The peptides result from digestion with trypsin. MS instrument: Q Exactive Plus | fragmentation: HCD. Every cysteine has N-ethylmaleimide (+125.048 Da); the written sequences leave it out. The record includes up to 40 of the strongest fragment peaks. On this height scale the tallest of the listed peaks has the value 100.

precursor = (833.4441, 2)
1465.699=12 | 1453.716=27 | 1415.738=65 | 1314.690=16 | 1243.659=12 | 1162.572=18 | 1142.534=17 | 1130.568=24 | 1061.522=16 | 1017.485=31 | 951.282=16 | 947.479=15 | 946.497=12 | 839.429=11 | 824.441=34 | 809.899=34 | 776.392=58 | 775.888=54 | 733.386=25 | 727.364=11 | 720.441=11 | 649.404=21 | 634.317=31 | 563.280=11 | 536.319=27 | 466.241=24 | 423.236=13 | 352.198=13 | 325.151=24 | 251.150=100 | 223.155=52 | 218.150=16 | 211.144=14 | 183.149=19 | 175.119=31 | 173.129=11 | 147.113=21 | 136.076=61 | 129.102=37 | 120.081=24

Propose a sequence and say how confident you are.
{"HLTALLAENEQDLAK": "near certain, 99%"}

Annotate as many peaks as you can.
y1 +K = 147.113 | y2 +A = 218.150 | y9 = 1017.485 | y10 +L = 1130.568 | y11 +L = 1243.659 | y12 +A = 1314.690 | y13 +T = 1415.738 | b2 +HL = 251.150 | b3 +T = 352.198 | b4 +A = 423.236 | b5 +L = 536.319 | b6 +L = 649.404 | b7 +A = 720.441 | y1-H2O = 129.102 | b9-NH3 = 946.497 | a2 = 223.155 | p-H2O++ = 824.441

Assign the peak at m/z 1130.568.
m/z 1130.568 is assigned as y10, that is, the last 10 residues (LAENEQDLAK), charge 1+.

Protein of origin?
RE58741p (CG3532, Q32KE8), residues 1018 to 1032 (not unique: other genes encoding it, 1).

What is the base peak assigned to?
The ion b2 gives the peak at m/z 251.150; it corresponds to the first 2 residues (HL), charge 1+.